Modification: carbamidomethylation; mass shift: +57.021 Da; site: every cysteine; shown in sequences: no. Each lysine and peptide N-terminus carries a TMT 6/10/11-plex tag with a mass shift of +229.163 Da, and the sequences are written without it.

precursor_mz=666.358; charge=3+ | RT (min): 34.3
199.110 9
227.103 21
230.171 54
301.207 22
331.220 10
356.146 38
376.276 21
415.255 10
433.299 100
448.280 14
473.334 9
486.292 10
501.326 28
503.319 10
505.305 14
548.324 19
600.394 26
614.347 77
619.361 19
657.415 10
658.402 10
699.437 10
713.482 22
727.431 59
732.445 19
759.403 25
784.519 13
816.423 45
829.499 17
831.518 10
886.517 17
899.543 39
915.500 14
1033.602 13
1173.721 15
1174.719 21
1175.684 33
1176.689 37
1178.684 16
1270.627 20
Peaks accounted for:
759.40 y7
816.42 y8
915.50 y9
1270.63 y12
301.21 b1
415.26 b2
486.29 b3
614.35 b4
727.43 b5
699.44 a5
356.15 internal-PEE
230.17 cleaved tag
Proposed peptides:
* ANAQIPEEVGPSEASLR, near certain, 99%
Chemical formula: C82[13C]4H142N23[15N]O30
Intensity explained: 39%
Bond coverage: 8 of 16
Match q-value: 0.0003
Species: Rattus norvegicus
Neutral mass: 1996.052 Da
Residues whose order the peaks leave open: P6-E8, P11-R17

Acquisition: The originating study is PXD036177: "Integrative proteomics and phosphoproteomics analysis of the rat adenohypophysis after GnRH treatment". The analysed material came from Rattus norvegicus. Conditions of this sample: material: adenohypophysis; multiplexed conditions: negative control and GnRH (gonadorelin) treated. Enzymatic digestion was performed using trypsin. Measured on Q Exactive HF (HCD).